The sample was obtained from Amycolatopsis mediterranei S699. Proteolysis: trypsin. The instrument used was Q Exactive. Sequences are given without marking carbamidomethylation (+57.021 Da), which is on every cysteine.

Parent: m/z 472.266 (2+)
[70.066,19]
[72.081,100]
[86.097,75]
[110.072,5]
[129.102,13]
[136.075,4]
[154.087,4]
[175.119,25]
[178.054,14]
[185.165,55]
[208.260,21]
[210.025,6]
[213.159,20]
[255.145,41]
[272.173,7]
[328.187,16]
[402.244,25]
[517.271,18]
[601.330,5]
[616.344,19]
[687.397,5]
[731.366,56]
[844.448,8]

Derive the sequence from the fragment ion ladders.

The precursor has m/z 472.266 and charge 2+, which gives a neutral mass of 942.517 Da.

y series, read from the C-terminus, beginning at water plus a proton (19.018):
y1 175.119: +156.101 = R
y 402.244: +227.125 = a gap (could be A + R, or L/I + N, or Q + V, in either order)
y 517.271: +115.027 = D
y 616.344: +99.073 = V
y 731.366: +115.022 = D
y 844.448: +113.082 = L/I
Delta (MH+ - last y): 99.08 = V

Starting from a proton (1.007), the b series reads from the N-terminus:
b2 213.159: +212.152 = a gap (could be L/I + V, in either order)
b3 328.187: +115.028 = D

Combined: VLDVD[227.125 Da]R. These steps give only the mass of each gap. I and L are not distinguished.

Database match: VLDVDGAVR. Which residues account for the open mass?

- GAV: calculated 227.127, observed 227.125
Its calculated mass is 942.513 Da, and the precursor gives 942.517.

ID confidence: 99%
Assignments: {"72.08": "imm(V)", "86.10": "imm(L/I)", "175.12": "y1", "185.17": "a2", "213.16": "b2", "328.19": "b3", "402.24": "y4", "517.27": "y5", "616.34": "y6", "731.37": "y7", "844.45": "y8"}